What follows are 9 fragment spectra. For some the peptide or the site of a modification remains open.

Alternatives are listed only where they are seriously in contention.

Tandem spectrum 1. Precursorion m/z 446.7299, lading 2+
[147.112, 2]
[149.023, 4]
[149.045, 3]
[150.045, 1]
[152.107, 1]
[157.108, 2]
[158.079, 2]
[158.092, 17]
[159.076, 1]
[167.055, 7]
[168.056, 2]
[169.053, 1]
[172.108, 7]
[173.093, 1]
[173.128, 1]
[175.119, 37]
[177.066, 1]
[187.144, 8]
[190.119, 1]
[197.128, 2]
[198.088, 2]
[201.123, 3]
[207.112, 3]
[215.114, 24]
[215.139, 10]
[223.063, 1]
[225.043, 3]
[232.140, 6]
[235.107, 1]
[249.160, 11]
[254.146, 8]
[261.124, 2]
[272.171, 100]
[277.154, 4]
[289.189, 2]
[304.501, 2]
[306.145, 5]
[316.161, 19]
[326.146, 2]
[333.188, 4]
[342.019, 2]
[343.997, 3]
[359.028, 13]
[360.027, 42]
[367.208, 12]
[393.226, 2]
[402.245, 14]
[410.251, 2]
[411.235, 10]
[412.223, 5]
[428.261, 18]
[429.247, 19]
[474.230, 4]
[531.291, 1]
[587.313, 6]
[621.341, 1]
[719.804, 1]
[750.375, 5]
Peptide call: AAYLSDPR
Confidence: 0.65
Observed mass: 891.445 Da
Ion assignments:
  272.17 y2
  175.12 y1
  158.09 y1-NH3
  587.31 y5
  750.38 y6
  306.15 b3
  474.23 y4
  157.11 y1-H2O

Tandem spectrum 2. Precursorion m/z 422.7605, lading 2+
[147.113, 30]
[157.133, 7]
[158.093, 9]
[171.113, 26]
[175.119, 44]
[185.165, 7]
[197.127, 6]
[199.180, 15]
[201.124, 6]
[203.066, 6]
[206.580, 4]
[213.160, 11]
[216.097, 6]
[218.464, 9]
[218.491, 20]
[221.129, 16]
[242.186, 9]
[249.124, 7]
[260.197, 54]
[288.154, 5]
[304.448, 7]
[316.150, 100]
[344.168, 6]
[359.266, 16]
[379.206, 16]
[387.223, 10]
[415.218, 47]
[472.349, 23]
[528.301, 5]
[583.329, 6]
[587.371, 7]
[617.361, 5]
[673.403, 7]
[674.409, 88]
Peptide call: GISDLVLK
Confidence: 0.98
Calculated monoisotopic mass: 843.5066 Da
Precursor mass error: -0.1 ppm
Observed mass: 843.506 Da
Residues the ladder does not order: G1-I2
Ion assignments:
  316.15 int(ISD)
  674.41 y6
  260.20 y2
  415.22 int(SDLV)
  147.11 y1
  171.11 b2
  472.35 y4
  359.27 y3
  242.19 y2-H2O
  587.37 y5

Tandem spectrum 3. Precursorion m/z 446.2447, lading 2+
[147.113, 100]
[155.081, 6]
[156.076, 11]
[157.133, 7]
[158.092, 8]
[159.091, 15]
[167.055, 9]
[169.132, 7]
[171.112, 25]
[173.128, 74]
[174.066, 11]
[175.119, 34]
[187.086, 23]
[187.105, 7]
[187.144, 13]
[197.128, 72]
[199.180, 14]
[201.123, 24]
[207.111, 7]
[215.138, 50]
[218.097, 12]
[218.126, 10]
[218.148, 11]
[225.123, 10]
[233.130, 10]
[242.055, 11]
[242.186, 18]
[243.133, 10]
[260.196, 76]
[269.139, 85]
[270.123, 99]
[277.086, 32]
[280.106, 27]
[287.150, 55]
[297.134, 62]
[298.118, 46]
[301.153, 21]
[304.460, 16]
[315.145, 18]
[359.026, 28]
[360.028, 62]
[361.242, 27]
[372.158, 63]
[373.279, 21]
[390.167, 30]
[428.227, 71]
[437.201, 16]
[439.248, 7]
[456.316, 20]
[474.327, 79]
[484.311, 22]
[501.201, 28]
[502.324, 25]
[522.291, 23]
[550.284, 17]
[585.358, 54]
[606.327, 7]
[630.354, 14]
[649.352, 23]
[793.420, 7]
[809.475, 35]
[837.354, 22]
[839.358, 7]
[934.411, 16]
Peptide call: ELM(+15.99)ELLK
Confidence: 0.75
Observed mass: 890.475 Da
Ion assignments:
  147.11 y1
  260.20 y2
  372.16 b3-H2O
  585.36 y5-CH4SO
  215.14 a2
  390.17 b3
  501.20 b4-H2O
  502.32 y4
  649.35 y5
  484.31 y4-H2O
  373.28 y3
  242.19 y2-H2O
  225.12 b2-H2O
  243.13 b2

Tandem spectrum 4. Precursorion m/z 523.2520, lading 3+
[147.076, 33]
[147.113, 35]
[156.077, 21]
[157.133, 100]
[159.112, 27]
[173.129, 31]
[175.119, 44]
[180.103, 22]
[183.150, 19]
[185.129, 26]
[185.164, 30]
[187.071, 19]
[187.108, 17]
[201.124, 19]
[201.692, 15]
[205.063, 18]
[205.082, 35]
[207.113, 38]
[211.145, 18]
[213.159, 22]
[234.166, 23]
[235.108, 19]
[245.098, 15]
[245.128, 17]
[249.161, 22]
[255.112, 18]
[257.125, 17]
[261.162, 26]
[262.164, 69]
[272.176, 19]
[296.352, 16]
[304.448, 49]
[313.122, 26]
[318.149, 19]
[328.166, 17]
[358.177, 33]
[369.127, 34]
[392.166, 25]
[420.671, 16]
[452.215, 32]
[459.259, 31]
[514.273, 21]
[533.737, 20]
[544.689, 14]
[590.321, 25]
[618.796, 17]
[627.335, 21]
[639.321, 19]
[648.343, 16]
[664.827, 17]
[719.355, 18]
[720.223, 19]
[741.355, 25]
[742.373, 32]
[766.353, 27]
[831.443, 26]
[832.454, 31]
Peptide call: none found
Observed mass: 1566.734 Da

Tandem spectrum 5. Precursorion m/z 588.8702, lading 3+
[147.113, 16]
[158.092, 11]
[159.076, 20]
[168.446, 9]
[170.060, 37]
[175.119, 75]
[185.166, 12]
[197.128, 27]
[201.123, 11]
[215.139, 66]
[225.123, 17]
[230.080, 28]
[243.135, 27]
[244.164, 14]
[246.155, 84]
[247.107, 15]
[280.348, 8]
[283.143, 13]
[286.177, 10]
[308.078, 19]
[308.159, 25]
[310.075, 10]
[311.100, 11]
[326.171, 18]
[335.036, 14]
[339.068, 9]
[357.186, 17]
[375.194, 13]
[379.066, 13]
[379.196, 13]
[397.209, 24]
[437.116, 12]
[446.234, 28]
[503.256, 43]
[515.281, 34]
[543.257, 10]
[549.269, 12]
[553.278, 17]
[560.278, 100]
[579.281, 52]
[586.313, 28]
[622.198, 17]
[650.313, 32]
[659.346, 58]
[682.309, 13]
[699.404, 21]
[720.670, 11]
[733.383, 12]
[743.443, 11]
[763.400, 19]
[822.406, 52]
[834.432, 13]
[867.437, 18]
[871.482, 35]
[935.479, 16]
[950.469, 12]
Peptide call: no reliable match
Observed mass: 1763.589 Da

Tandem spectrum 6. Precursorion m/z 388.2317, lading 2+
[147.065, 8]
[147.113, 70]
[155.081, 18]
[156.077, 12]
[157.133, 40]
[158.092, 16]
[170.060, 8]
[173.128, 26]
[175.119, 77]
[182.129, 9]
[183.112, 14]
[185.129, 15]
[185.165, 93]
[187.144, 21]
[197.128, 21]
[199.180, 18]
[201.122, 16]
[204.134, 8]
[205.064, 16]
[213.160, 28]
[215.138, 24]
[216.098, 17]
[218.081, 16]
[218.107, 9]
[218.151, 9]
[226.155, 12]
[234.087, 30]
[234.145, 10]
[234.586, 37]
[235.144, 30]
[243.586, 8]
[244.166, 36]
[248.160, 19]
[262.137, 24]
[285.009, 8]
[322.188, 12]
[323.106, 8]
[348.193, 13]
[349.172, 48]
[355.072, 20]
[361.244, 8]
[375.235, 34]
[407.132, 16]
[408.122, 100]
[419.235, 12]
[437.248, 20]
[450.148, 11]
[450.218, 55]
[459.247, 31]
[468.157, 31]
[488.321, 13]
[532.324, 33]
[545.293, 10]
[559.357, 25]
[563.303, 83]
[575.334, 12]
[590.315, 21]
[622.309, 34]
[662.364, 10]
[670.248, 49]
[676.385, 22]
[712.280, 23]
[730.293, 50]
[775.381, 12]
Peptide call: VLLTSDK
Confidence: 0.95
Calculated monoisotopic mass: 774.4487 Da
Precursor mass error: +0.2 ppm
Observed mass: 774.449 Da
Residues the ladder does not order: none
Ion assignments:
  185.17 a2
  563.30 y5
  147.11 y1
  450.22 y4
  349.17 y3
  213.16 b2
  262.14 y2
  676.39 y6
  545.29 y5-H2O

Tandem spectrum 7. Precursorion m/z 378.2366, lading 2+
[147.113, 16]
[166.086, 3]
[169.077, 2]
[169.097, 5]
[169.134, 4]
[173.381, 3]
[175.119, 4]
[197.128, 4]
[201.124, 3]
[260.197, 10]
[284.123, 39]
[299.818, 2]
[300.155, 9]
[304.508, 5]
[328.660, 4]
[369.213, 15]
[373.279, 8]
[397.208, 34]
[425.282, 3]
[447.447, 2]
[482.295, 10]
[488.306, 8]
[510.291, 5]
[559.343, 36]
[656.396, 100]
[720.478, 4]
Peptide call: VPADLLK
Confidence: 0.98
Calculated monoisotopic mass: 754.4589 Da
Precursor mass error: -0.3 ppm
Observed mass: 754.459 Da
Residues the ladder does not order: none
Ion assignments:
  656.40 y6
  284.12 int(PAD)
  559.34 y5
  397.21 int(PADL)
  147.11 y1
  260.20 y2
  300.16 int(ADL)
  488.31 y4
  373.28 y3
  510.29 int(PADLL)
  169.10 int(PA)
  169.13 a2
  197.13 b2

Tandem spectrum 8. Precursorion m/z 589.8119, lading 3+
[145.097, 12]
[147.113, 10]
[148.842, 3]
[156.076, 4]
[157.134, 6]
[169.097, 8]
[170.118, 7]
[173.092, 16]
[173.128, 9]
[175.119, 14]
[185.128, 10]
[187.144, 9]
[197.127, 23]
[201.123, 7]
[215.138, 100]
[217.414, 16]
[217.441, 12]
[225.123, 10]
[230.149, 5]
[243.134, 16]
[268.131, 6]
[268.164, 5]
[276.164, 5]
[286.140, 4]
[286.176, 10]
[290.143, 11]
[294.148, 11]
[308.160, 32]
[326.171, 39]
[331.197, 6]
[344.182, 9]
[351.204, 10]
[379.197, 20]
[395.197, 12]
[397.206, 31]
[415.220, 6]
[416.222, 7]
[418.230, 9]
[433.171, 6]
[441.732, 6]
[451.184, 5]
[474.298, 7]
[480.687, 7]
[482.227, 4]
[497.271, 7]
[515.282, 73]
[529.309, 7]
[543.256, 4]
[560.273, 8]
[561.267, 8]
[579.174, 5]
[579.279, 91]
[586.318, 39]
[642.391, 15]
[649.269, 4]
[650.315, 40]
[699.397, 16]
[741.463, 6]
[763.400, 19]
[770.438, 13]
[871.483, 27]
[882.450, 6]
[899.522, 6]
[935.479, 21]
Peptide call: unidentified
Observed mass: 1766.414 Da

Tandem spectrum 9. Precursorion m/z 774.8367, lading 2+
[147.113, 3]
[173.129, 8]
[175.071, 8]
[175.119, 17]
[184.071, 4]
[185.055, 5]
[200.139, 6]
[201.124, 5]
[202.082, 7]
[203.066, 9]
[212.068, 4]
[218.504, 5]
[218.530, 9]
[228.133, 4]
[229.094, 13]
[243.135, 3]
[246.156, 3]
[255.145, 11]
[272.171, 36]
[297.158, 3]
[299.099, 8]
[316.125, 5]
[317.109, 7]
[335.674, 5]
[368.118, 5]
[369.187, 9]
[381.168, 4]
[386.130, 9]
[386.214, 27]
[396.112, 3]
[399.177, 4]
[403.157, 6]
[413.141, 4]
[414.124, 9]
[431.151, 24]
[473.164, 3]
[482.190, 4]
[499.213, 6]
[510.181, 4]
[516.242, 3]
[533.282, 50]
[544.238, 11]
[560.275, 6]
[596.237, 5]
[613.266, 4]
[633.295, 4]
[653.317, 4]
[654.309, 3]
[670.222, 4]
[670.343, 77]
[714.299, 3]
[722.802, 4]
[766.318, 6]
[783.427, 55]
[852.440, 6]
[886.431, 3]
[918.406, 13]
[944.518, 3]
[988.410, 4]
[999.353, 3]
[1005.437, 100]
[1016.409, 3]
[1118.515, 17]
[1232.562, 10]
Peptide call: unknown
Observed mass: 1547.659 Da

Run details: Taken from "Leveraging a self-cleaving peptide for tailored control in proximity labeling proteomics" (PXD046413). The sample was taken from Homo sapiens. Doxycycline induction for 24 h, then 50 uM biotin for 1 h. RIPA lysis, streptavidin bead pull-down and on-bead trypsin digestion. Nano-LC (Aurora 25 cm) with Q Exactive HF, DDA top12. The peptides come from proteins digested with trypsin. The peptides were measured on Q Exactive HF. Charge deconvolution was applied to those fragments whose charge was readable.